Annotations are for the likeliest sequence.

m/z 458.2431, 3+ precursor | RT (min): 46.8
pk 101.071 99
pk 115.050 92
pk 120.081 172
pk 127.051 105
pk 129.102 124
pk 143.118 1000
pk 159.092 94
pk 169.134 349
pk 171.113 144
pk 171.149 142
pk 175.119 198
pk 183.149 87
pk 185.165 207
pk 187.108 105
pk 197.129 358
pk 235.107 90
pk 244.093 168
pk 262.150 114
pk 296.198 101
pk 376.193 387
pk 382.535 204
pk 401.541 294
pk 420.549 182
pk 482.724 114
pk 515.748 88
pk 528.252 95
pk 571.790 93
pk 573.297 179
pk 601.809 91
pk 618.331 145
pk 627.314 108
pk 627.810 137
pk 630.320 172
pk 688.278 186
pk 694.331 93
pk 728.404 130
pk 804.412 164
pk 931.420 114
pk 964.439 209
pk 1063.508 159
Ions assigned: 376.193 is y(3), 964.439 is y(6), 175.119 is y(1), 420.549 is y(9)^3, 630.320 is y(9)^2, 804.412 is y(5), 1063.508 is y(7), 618.331 is y(4), 482.724 is y(6)^2, 262.150 is y(2), 296.198 is internal-PVV, 159.092 is imm. W, 183.149 is a(2)
Likeliest peptide: LPVVC[+57.0215]WK[+114.0429]NSR (very strong)
Elemental formula: C60H97N19O16S; Precursor mass error: -0.5 ppm; Explained intensity: 30%; Backbone bonds with an ion: 8 of 9; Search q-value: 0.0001; Species: Mus musculus

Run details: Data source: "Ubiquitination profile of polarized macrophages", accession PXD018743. The sample comes from Mus musculus. Peptides were produced with trypsin as the protease. Mass spectrometer Q Exactive, fragmentation HCD.